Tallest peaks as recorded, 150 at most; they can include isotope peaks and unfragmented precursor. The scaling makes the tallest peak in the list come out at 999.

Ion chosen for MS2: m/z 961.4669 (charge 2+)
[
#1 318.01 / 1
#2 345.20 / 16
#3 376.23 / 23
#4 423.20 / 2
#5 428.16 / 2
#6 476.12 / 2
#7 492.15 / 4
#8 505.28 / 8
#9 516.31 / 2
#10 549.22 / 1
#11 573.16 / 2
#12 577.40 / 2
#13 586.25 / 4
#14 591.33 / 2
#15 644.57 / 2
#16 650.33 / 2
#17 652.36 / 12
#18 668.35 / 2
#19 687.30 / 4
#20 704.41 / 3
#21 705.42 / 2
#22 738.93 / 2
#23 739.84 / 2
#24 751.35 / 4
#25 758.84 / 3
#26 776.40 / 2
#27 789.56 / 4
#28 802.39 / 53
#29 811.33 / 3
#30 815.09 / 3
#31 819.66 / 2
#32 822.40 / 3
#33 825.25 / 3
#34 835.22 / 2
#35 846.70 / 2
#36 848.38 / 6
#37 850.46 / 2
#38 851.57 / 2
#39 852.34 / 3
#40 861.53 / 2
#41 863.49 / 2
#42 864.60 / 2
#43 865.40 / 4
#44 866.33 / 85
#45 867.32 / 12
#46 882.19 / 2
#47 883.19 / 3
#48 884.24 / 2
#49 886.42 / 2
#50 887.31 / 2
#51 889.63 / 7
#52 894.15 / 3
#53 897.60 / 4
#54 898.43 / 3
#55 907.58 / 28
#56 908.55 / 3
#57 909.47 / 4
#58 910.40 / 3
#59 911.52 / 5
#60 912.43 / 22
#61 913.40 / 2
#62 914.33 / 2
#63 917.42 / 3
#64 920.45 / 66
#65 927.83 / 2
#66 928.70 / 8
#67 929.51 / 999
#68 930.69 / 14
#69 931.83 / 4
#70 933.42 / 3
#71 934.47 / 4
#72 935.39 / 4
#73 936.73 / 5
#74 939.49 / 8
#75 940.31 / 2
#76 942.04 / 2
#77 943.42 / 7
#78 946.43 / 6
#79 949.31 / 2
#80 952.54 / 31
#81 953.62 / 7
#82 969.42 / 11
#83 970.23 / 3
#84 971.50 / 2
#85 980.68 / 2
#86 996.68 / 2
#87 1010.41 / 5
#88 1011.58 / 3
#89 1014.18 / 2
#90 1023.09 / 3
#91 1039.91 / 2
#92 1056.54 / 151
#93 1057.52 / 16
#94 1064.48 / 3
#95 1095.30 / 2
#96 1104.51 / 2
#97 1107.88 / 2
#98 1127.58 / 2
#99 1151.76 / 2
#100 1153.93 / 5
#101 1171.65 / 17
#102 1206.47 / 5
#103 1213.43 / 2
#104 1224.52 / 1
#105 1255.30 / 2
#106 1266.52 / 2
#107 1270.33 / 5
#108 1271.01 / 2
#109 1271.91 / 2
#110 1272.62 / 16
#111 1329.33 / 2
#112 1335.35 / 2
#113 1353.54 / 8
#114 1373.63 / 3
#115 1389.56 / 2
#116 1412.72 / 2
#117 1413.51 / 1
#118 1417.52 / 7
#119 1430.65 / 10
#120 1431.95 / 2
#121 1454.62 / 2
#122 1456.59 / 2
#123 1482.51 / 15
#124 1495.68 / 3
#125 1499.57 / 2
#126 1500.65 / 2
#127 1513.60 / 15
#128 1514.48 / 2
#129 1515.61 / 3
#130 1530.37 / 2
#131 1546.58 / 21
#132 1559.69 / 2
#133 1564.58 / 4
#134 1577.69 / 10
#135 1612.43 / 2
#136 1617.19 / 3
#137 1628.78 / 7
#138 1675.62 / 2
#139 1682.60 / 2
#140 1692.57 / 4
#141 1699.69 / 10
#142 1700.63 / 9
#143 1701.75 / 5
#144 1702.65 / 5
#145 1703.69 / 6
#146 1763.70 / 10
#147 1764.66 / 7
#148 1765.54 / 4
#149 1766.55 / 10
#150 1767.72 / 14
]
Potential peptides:
1. (+229.16)-DM(+15.99)GTTDSGPYFEK(+229.16), probability 99%
Modified residues: a TMT 6/10/11-plex tag on the N-terminus, oxidation on M2 and a TMT 6/10/11-plex tag on K13
Calculated monoisotopic mass: 1920.9181 Da
Precursor mass error: +0.6 ppm
Cleavages seen: 3 of 12
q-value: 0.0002
Protein match: Trinucleotide repeat-containing gene 6B protein (TNRC6B, Q9UPQ9)
Location: 1125-1137
Organism: Homo sapiens
Residues whose order the peaks leave open: D1-D6, S7-G8, P9-E12
What each peak is: 1056.54 = y_7, 866.33 = b_6, 376.23 = y_1, 912.43 = y_5, 1546.58 = b_12, 1057.52 = y_7 iso1, 867.32 = b_6 iso1, 913.40 = y_5 iso1

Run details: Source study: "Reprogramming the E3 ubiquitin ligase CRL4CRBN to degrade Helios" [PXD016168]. Sample source (organism): Homo sapiens. Experimental condition: run type: fraction series; strain: Jurkat; material: cells; health: T-cell acute lymphoblastic leukemia cell line; time: 4 hours; tmt channels: vehicle (DMSO) x3, ALV1 1 µM, ALV2 1 µM; fraction: 5. The digesting enzyme was trypsin. Instrument and fragmentation method: Orbitrap Fusion Lumos, CID. Fragments were measured at unit resolution, so match them within 0.5 m/z.